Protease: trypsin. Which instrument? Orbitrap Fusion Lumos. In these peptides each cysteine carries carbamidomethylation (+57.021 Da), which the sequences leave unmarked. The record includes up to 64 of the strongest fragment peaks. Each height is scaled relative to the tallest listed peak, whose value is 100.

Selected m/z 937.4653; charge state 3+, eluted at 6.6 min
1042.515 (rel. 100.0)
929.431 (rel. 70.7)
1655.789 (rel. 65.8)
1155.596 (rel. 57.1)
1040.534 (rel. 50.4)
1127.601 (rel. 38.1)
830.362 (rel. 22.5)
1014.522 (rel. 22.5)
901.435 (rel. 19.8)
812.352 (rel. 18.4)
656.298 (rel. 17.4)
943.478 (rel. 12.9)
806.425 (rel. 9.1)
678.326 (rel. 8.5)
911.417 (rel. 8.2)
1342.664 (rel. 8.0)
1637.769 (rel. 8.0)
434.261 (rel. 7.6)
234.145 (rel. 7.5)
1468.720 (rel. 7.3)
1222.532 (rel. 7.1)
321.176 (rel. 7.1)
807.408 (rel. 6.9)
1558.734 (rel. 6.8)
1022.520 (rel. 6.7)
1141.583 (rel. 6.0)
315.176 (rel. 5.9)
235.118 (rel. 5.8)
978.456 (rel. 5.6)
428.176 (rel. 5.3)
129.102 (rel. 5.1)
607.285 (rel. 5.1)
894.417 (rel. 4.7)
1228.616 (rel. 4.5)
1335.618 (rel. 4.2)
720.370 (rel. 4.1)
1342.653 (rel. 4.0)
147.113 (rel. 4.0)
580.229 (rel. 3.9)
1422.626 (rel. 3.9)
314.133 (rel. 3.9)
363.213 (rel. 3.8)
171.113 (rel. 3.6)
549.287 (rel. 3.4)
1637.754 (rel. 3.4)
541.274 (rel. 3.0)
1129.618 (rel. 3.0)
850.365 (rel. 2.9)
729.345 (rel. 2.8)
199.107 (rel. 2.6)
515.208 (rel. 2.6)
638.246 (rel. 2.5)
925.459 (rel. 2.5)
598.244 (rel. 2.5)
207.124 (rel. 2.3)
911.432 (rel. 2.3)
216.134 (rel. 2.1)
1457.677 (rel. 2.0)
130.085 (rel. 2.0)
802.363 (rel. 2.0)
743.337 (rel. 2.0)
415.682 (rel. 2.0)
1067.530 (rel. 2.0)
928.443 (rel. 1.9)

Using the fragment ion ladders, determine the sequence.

The precursor appears at m/z 937.4653 with charge 3+; its neutral mass is 2809.374 Da.

Stepping through the y ions from the C-terminus, beginning from water plus a proton (19.018):
y1 147.113: +128.095 = K
y2 234.145: +87.032 = S
y3 321.176: +87.031 = S
y4 434.261: +113.085 = L/I
y5 549.287: +115.026 = D
y6 678.326: +129.039 = E
y7 806.425: +128.099 = K
y8 943.478: +137.053 = H
y9 1040.534: +97.056 = P
y10 1141.583: +101.049 = T
y11 1228.616: +87.033 = S
y12 1342.664: +114.048 = N
y13 1457.677: +115.013 = D
y14 1558.734: +101.057 = T
y15 1655.789: +97.055 = P
Gap from the last y ion to MH+: 1154.59 = an unread stretch

b series read N-terminus first; origin at a proton (1.007):
b 315.176: +314.169 = a gap that fits K + W (order open)
b 541.274: +226.098 = a gap that fits E + P (order open)
b 656.298: +115.024 = D
b 743.337: +87.039 = S
b 830.362: +87.025 = S
b 929.431: +99.069 = V
b 1042.515: +113.084 = L/I
b 1155.596: +113.081 = L/I
b 1468.720: +313.124 = an unread stretch

Partial sequence: <314.169><226.098>DSSVLLPTDNSTPHKEDLSSK. Leu and Ile weigh the same, so both are written L.

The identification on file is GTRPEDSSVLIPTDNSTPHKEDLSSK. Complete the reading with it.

GTR accounts for the 314.169 gap (calc. 314.170).
PE accounts for the 226.098 gap (calc. 226.095).
The peptide's calculated mass is 2809.373 Da.

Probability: 99%
Fragment matches: y1 = 147.113, y2 = 234.145, y3 = 321.176, y4 = 434.261, y5 = 549.287, y6 = 678.326, y7 = 806.425, y8 = 943.478, y9 = 1040.534, y10 = 1141.583, y11 = 1228.616, y12 = 1342.664, y13 = 1457.677, y13²⁺ = 729.345, y14 = 1558.734, y15 = 1655.789, b3 = 315.176, b5 = 541.274, b6 = 656.298, b7 = 743.337, b8 = 830.362, b8²⁺ = 415.682, b9 = 929.431, b10 = 1042.515, b11 = 1155.596, b14 = 1468.720, y1-H2O = 129.102, y1-NH3 = 130.085, y2-H2O = 216.134, y9-H2O = 1022.520, y15-H2O = 1637.769, b8-H2O = 812.352, b9-H2O = 911.417, a8 = 802.363, a9 = 901.435, a10 = 1014.522, a11 = 1127.601, int PT-CO = 171.113, int PT = 199.107, int PH-CO = 207.124, int PH = 235.118, int PTD = 314.133, int PHK = 363.213, int PTDN = 428.176, int PTDNS = 515.208, int PHKED = 607.285, int PHKEDL = 720.370